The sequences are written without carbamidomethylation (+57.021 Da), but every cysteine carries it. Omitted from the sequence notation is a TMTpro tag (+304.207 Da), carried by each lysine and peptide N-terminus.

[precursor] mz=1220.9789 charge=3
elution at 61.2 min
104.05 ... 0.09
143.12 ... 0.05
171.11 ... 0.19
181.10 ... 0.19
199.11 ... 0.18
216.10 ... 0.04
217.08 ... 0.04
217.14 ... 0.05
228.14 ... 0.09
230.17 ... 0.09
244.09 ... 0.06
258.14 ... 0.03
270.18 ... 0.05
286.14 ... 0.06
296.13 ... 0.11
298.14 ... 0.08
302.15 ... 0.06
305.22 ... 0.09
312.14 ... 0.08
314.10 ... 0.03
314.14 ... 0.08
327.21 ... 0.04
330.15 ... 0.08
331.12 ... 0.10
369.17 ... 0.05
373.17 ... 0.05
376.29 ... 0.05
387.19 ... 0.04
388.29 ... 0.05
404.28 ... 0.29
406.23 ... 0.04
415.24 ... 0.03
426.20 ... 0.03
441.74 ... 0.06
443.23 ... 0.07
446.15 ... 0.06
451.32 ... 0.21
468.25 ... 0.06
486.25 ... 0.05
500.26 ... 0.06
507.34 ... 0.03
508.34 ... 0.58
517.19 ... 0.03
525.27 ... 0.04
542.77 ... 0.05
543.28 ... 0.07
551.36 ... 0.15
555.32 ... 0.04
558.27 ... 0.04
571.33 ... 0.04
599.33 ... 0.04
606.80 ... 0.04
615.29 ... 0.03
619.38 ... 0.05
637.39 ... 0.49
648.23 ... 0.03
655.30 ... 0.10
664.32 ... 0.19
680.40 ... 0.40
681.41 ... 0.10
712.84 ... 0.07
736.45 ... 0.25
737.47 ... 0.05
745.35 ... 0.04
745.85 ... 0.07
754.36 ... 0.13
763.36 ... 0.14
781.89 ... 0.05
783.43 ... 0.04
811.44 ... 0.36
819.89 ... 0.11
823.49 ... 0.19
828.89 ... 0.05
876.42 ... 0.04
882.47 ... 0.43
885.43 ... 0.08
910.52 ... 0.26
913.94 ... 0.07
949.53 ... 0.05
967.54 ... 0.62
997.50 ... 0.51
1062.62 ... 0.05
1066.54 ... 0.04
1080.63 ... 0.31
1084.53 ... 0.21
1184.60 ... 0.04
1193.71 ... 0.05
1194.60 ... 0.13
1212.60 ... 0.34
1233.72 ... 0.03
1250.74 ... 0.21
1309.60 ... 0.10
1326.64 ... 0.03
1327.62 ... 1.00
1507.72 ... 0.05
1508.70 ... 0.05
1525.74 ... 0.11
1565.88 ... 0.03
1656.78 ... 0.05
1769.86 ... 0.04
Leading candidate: VFEMADSQDPTMIGVAVDTVGILGSSVEGK
Conf.: 99%
Modifications: only the fixed ones
Formula: C147[13C]14H264N34[15N]4O53S2
Precursor error: +6.1 ppm
Share of listed intensity explained: 80%
Backbone bonds with an ion: 23 of 29
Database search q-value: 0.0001
Source protein: 26S proteasome non-ATPase regulatory subunit 5 (Psmd5, Q8BJY1)
Stretches of unproven order: P10-T11, G14-V17, D18-V20
Identified fragments:
- 104.05: Imm-M
- 143.12: internal IG-CO
- 171.11: internal IG
- 181.10: internal PT-H2O
- 199.11: internal PT
- 216.10: internal SQ
- 217.08: internal DT
- 228.14: internal GVA
- 244.09: internal QD
- 258.14: internal TVG
- 270.18: internal IGV
- 286.14: internal AVD
- 296.13: internal DPT-H2O
- 302.15: internal MIG
- 305.22: cleaved tag
- 312.14: internal PTM-H2O
- 314.14: internal DPT
- 327.21: internal GVAV
- 330.15: internal PTM
- 331.12: internal DSQ
- 373.17: internal DTVG
- 376.29: a1
- 387.19: internal AVDT
- 404.28: b1
- 443.23: internal PTMI
- 446.15: internal DSQD
- 451.32: y1
- 500.26: internal PTMIG
- 508.34: y2
- 551.36: b2
- 619.38: y3-H2O
- 637.39: y3
- 680.40: b3
- 736.45: y4
- 783.43: y13++
- 811.44: b4
- 823.49: y5
- 882.47: b5
- 910.52: y6
- 949.53: y7-H2O
- 967.54: y7
- 997.50: b6
- 1062.62: y8-H2O
- 1066.54: b7-H2O
- 1080.63: y8
- 1084.53: b7
- 1184.60: a8
- 1193.71: y9
- 1194.60: b8-H2O
- 1212.60: b8
- 1233.72: y10-NH3
- 1250.74: y10
- 1309.60: b9-H2O
- 1327.62: b9
- 1507.72: b11-H2O
- 1508.70: b11-NH3
- 1525.74: b11
- 1565.88: y13
- 1656.78: b12
- 1769.86: b13

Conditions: The sample derives from Mus musculus. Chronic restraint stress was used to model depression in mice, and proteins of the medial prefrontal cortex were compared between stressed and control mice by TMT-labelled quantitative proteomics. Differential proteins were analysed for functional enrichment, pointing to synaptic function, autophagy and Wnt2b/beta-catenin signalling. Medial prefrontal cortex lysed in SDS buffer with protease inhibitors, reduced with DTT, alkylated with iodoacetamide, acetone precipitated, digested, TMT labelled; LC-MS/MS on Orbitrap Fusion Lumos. Sample details: material: medial prefrontal cortex. Digestion: trypsin. Spectra were acquired on Orbitrap Fusion Lumos.